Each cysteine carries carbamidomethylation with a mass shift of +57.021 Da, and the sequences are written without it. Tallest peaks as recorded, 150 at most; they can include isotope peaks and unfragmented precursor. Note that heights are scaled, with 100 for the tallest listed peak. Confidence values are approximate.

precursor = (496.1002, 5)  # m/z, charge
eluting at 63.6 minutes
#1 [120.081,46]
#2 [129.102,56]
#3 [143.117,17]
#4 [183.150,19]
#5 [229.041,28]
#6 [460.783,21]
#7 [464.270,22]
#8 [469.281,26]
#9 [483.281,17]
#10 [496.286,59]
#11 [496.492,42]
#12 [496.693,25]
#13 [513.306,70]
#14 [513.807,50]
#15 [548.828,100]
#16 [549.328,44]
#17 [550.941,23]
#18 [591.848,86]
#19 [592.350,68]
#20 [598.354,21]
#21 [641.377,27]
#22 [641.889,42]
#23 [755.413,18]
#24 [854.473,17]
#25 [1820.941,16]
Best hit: KVISSANRAVVGVVAGGGRIDKPIL, probability 60%
Ions assigned: y11++ 548.828, b12++ 591.848, y10++ 513.306, b12++ iso1 592.350, y10++ iso1 513.807, y11++ iso1 549.328, b13++ 641.377, b9++ 464.270, y12++ 598.354

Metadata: Sample: Homo sapiens. Sample conditions: material: frontal cortex; clinical group: Alzheimer's disease. Digestion enzyme: Lys-N. The peptide ions were fragmented by HCD; the mass spectrometer was Orbitrap Eclipse.